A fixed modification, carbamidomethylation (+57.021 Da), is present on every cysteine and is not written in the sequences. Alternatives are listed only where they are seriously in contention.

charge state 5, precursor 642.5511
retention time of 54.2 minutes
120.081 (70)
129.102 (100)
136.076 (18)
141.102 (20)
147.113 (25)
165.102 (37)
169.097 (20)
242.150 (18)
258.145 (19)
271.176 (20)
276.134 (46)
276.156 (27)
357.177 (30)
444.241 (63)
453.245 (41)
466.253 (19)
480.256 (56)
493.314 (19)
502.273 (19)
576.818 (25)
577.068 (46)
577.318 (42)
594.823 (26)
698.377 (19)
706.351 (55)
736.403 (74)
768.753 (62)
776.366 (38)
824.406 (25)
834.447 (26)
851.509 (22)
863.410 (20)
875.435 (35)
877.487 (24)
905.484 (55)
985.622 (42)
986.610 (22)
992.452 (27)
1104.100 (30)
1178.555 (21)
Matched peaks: [(147.11, "y1 +K"), (276.16, "y2 +E"), (776.37, "y6"), (875.44, "y7 +V"), (502.27, "y8(2+) +K"), (1104.10, "y20(2+)"), (736.40, "y20(3+)"), (768.75, "y21(3+) +P"), (480.26, "b4"), (706.35, "b6 +PE"), (834.45, "b7 +K"), (905.48, "b8 +A"), (453.25, "b8(2+)"), (698.38, "b20(3+)"), (129.10, "y1-H2O"), (258.15, "y2-H2O"), (444.24, "b8-H2O(2+)"), (576.82, "b11-H2O(2+)"), (877.49, "a8"), (141.10, "internal AP-CO"), (169.10, "internal AP")]
Proposed peptide: RPPEPEKAPPAAPTRPSALELKVEELEEK (confidence 0.90)
Mods: none; Chemical formula: C142H234N38O46; Matched intensity: 59%; Bonds covered: 11 of 28; Source protein: Formin-like protein 1 (FMNL1, O95466); Location: 458-486; Species: Homo sapiens

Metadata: The sample was taken from Homo sapiens. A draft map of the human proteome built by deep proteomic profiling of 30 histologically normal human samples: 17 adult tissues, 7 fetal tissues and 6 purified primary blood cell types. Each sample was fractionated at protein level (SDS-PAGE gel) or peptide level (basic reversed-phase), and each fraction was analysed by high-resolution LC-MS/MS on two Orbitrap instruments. Sample conditions: clinical group: histologically normal; time: adult; material: B cells; extract: SDS-PAGE gel protein fractionation; method: gel fractionation, LTQ Orbitrap Elite; fraction: 07. Digestion was done with trypsin. These are HCD spectra.